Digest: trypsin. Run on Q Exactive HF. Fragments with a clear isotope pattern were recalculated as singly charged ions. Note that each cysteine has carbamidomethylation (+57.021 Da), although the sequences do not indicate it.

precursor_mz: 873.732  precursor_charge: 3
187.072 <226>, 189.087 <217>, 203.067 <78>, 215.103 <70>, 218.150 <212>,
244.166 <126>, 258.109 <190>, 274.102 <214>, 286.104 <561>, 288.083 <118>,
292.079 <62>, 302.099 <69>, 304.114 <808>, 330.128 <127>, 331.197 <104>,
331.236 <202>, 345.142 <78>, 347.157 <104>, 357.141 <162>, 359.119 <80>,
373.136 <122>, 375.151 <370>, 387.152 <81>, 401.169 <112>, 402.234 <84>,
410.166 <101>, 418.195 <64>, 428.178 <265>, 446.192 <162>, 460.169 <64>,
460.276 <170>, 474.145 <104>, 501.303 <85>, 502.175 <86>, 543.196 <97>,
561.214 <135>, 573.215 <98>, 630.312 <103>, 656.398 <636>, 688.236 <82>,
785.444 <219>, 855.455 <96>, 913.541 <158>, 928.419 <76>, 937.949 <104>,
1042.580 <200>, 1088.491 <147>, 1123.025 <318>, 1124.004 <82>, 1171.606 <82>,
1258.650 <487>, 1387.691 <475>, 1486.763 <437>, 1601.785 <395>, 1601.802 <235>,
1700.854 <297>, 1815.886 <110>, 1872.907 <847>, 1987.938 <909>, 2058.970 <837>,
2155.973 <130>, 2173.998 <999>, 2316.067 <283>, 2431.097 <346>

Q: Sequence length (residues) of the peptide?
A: The peptide has 25 residues.

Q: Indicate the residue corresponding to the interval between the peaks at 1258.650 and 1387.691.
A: Spacing 129.041 -> glutamate (E), residue mass 129.043.

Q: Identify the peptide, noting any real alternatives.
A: TSDAADADGDVDVESEEKEPVELAK (confidence 99%)

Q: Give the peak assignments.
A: 187.072 = int(DA) | 189.087 = b2 | 203.067 = int(SD) | 215.103 = int(DV) | 218.150 = y2 | 258.109 = int(DAA) | 274.102 = int(SDA) | 286.104 = b3-H2O | 288.083 = int(DGD) | 302.099 = int(DAD) | 304.114 = b3 | 330.128 = int(DVD) | 331.236 = y3 | 345.142 = int(SDAA) | 347.157 = a4 | 357.141 = b4-H2O | 359.119 = int(DADG) | 373.136 = int(DAAD) | 375.151 = b4 | 387.152 = int(DGDV) | 418.195 = a5 | 428.178 = b5-H2O | 446.192 = b5 | 460.276 = y4 | 561.214 = b6 | 656.398 = y6 | 785.444 = y7 | 913.541 = y8 | 1042.580 = y9 | 1123.025 = y21^2 | 1171.606 = y10 | 1258.650 = y11 | 1387.691 = y12 | 1486.763 = y13 | 1601.785 = y14 | 1700.854 = y15 | 1815.886 = y16 | 1872.907 = y17 | 1987.938 = y18 | 2058.970 = y19 | 2155.973 = y20-H2O | 2173.998 = y20 | 2316.067 = y22 | 2431.097 = y23

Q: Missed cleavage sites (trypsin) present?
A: The sequence shows 1: after K18.

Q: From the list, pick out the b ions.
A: b2, b3, b4, b5 and b6.